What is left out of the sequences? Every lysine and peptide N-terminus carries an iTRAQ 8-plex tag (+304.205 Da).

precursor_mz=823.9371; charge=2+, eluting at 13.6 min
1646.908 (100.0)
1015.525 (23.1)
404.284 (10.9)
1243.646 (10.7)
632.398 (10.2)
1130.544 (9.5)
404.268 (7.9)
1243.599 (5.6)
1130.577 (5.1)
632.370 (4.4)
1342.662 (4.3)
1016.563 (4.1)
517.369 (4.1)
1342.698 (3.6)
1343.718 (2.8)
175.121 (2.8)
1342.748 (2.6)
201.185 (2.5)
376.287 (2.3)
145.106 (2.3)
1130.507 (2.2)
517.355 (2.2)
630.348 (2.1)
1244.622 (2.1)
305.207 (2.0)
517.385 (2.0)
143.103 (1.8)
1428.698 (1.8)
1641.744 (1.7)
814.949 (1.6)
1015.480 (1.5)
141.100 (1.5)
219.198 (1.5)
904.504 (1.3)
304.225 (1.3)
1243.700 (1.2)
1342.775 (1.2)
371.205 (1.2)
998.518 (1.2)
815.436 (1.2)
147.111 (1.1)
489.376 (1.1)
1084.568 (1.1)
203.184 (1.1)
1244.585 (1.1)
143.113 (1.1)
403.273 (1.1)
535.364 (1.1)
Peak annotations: 175.121: y1, 371.205: y3-NH3, 376.287: a1, 404.284: b1, 489.376: a2, 517.369: b2, 630.348: y6, 632.398: b3, 814.949: precursor-H2O(2+), 815.436: precursor-NH3(2+), 904.504: b6, 998.518: y10-NH3, 1015.525: y10, 1130.544: y11, 1243.646: y12
Peptide: VLN(+0.98)GSQLGGQNVR - 70%

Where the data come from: The biological source of the sample is Arachis hypogaea. The sample: run type: fraction series; material: shell; extract: high-pH reversed-phase peptide fraction; itraq channels: mixed treatment conditions. The protease used was trypsin. Instrument of acquisition: TripleTOF 5600.